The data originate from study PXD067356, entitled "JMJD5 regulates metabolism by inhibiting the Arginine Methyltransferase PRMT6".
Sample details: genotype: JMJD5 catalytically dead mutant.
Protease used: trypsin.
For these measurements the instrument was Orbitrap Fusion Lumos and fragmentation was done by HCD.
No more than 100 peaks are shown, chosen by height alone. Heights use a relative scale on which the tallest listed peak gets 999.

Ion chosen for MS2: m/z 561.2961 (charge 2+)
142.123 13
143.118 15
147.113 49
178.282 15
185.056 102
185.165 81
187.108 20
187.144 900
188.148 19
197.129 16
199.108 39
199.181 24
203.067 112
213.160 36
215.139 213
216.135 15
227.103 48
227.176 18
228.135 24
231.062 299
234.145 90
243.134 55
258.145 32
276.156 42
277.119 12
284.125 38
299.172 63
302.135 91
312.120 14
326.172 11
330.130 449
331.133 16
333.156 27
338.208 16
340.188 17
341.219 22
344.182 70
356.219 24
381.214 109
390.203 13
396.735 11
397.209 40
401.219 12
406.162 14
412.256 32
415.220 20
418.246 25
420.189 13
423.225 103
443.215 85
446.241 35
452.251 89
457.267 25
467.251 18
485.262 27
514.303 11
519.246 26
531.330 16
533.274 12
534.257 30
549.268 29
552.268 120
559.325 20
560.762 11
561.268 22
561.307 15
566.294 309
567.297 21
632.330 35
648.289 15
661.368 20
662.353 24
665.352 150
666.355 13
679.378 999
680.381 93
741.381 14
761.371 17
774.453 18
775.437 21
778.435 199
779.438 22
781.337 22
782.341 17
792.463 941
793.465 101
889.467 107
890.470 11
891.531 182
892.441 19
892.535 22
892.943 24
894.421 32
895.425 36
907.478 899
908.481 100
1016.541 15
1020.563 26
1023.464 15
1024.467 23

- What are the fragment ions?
  * 147.113 = y_1+
* 234.145 = y_2+
* 381.214 = y_3+
* 452.251 = y_4+
* 566.294 = y_5+
* 679.378 = y_6+
* 792.463 = y_7+
* 396.735 = y_7++
* 891.531 = y_8+
* 231.062 = b_2+
* 330.130 = b_3+
* 443.215 = b_4+
* 741.381 = b_7+
* 216.135 = y_2-H2O+
* 549.268 = y_5-NH3+
* 661.368 = y_6-H2O+
* 662.353 = y_6-NH3+
* 774.453 = y_7-H2O+
* 775.437 = y_7-NH3+
* 312.120 = b_3-H2O+
* 203.067 = a_2+
* 302.135 = a_3+
* 415.220 = a_4+
* 185.165 = internal VI-CO
* 199.181 = internal IL-CO
* 213.160 = internal VI
* 227.176 = internal IL
* 228.135 = internal LN
* 299.172 = internal LNA
* 333.156 = internal NAF
* 341.219 = internal ILN
* 412.256 = internal ILNA
* 420.189 = internal NAFS
* 446.241 = internal LNAF
* 331.133 = b_3+ 13C
* 567.297 = y_5+ 13C
* 680.381 = y_6+ 13C
* 793.465 = y_7+ 13C
* 892.535 = y_8+ 13C

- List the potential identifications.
  DDVILNAFSK
Match probability: 99%
Next best: n/a
Likely co-fragmented peptide: TIELIEFEK (2+), giving b_2+ 215.139, y_2+ 276.156, b_3+ 344.182, y_3+ 423.225, b_4+ 457.267, y_4+ 552.268, y_5+ 665.352, y_6+ 778.435, y_7+ 907.478, y_8+ 1020.563